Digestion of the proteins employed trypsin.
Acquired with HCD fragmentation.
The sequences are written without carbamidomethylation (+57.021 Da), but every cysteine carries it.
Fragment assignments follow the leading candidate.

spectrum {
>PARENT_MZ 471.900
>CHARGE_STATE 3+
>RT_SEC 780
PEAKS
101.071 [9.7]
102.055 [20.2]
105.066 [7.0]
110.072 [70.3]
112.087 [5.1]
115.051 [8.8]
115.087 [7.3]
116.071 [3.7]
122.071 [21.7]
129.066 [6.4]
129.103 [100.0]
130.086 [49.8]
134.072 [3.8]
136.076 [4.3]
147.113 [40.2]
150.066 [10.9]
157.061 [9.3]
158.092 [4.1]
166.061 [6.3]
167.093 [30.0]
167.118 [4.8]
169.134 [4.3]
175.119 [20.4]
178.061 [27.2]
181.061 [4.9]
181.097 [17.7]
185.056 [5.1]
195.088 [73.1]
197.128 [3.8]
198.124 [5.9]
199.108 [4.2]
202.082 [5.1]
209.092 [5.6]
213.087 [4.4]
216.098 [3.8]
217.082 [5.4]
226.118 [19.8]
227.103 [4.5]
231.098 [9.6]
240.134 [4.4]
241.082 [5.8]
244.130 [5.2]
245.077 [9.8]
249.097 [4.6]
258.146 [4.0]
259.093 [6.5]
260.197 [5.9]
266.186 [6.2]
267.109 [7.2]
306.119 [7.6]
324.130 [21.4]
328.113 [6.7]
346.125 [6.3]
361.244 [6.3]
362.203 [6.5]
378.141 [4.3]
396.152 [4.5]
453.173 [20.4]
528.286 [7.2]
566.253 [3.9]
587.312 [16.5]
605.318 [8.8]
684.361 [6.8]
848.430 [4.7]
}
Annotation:
| m/z | ion |
|---|---|
| 147.11 | y1 +K |
| 260.20 | y2 +L |
| 361.24 | y3 +T |
| 605.32 | y5 +DE |
| 848.43 | y7 +DK |
| 195.09 | b2 +GH |
| 324.13 | b3 +E |
| 453.17 | b4 +E |
| 566.25 | b5 +I |
| 129.10 | y1-H2O |
| 130.09 | y1-NH3 |
| 587.31 | y5-H2O |
| 306.12 | b3-H2O |
| 167.09 | a2 |
| 213.09 | int(ET-H2O) |
| 217.08 | int(DE-CO) |
| 231.10 | int(ET) |
| 241.08 | int(EE-H2O) |
| 244.13 | int(DK) |
| 245.08 | int(DE) |
| 249.10 | int(HE-H2O) |
| 259.09 | int(EE) |
| 267.11 | int(HE) |
| 328.11 | int(DET-H2O) |
| 346.13 | int(DET) |
| 378.14 | int(HEE-H2O) |
| 396.15 | int(HEE) |
| 102.06 | imm. E |
| 110.07 | imm. H |
Top hit: GHEEIDKDETLK
Certainty: firm
Elemental formula: C59H96N16O24
Monoisotopic mass: 1412.6783 Da
Matched intensity: 67%
Bond coverage: 8 of 11
Order not shown by the fragments: G1-H2, D6-K7, D8-E9